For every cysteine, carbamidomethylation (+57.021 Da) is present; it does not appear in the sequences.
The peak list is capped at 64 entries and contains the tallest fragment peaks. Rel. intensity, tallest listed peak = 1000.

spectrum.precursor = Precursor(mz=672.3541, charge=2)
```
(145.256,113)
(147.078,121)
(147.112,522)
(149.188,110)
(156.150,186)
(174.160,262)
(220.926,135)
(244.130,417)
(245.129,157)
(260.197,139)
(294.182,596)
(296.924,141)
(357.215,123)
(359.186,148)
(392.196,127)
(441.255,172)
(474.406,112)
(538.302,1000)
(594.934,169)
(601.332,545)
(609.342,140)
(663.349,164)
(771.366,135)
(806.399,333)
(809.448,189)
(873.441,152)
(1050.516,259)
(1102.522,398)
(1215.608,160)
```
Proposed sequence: KLDNYTAPFFK, probability 99%
Matched intensity: 62%; Cleavages seen: 9 of 10; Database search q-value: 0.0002; Observed mass: 1342.694 Da
Annotation: 147.112 [y1]; 245.129 [int. PF]; 294.182 [y2]; 357.215 [b3]; 359.186 [b6-H2O++]; 392.196 [int. PFF]; 441.255 [y3]; 538.302 [y4]; 609.342 [y5]; 663.349 [precursor-H2O++]; 806.399 [b7]; 873.441 [y7]; 1050.516 [b9]; 1102.522 [y9]; 1215.608 [y10]

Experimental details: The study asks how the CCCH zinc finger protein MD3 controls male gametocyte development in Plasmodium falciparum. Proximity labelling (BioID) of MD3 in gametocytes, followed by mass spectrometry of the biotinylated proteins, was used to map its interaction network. The sample: organism: Plasmodium falciparum. Digested with trypsin. The fragments were produced by HCD.